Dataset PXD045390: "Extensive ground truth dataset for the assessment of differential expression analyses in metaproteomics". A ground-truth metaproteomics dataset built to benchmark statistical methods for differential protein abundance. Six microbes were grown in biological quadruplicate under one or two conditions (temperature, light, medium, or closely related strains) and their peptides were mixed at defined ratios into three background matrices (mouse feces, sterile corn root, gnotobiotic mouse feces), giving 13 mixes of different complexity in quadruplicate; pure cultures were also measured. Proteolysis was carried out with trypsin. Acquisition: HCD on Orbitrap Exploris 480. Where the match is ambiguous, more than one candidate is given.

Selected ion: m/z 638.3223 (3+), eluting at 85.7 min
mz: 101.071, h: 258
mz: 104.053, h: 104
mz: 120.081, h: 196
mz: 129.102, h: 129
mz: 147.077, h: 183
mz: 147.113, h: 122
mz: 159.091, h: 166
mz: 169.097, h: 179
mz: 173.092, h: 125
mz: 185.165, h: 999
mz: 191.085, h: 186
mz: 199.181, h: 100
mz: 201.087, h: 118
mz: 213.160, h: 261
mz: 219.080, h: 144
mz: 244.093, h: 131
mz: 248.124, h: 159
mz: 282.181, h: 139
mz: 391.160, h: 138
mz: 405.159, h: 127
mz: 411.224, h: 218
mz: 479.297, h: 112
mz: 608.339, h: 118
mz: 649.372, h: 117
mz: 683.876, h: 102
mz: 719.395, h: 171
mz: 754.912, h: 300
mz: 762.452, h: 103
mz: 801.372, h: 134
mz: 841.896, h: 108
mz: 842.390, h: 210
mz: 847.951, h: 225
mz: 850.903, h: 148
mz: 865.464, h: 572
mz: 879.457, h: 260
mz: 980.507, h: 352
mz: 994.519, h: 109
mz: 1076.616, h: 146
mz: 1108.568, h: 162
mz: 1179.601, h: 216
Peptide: VIQDFMAQTGDVEFGKK
Est. probability: 0.99
Precursor error: +2.6 ppm
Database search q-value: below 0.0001
Observed mass: 1911.945 Da
Peak identities: 185.165 (a2) | 980.507 (y9) | 213.160 (b2) | 879.457 (y8) | 101.071 (immonium Q) | 1179.601 (y11) | 842.390 (y15-NH3²⁺) | 120.081 (immonium F) | 1108.568 (y10) | 850.903 (y15²⁺) | 391.160 (int QDF) | 244.093 (int QD) | 129.102 (y1-H2O) | 147.113 (y1) | 608.339 (y5) | 479.297 (y4) | 841.896 (y15-H2O²⁺) | 104.053 (immonium M)